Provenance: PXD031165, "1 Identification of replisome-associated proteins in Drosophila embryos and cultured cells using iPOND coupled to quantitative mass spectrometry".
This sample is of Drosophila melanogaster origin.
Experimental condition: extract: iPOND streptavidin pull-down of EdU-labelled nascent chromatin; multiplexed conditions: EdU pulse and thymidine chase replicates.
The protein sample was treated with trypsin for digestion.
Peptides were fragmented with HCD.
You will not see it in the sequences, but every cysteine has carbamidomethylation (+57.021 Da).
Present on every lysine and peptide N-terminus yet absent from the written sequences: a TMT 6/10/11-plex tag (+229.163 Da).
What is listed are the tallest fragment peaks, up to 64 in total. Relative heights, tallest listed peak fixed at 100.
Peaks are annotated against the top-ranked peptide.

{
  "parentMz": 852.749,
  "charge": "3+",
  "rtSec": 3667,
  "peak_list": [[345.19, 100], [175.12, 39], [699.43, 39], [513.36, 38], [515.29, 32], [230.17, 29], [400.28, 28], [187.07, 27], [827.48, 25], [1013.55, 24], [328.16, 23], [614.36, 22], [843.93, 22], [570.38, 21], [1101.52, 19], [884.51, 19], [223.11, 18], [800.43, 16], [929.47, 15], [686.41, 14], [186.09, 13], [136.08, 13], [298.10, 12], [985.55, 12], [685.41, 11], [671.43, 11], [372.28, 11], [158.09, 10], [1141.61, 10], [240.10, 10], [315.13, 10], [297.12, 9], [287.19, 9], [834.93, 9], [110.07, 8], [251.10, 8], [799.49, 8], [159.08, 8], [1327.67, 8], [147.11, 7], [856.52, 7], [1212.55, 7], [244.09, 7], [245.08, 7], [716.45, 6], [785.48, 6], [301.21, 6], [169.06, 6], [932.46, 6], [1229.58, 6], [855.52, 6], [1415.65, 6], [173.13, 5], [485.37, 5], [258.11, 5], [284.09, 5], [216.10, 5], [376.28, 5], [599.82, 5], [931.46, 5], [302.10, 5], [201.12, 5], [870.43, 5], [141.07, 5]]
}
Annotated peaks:
175.12: y1 +R
345.19: y3 +P(+15.99)G
515.29: y5 +GI
614.36: y6 +V
800.43: y8 +GE
929.47: y9 +E
1101.52: y11 +GD
1229.58: y12 +Q
1415.65: y14 +GE
287.19: b1 +G
400.28: b2 +L
513.36: b3 +I
570.38: b4 +G
699.43: b5 +E
827.48: b6 +Q
884.51: b7 +G
1013.55: b8 +E
1141.61: b9 +Q
1327.67: b11 +GE
158.09: y1-NH3
328.16: y3-NH3
1212.55: y12-NH3
372.28: a2
485.37: a3
671.43: a5
799.49: a6
985.55: a8
159.08: int GE-CO
169.06: int GE-H2O
186.09: int QG
187.07: int GE
240.10: int EQ-H2O
245.08: int DE
258.11: int EQ
284.09: int GDE-H2O
297.12: int GEQ-H2O
302.10: int GDE
315.13: int GEQ
230.17: intact tag
Putative IDs: {"GLIGEQGEQGEQGDEGEVGIP(+15.99)GR": "75%"}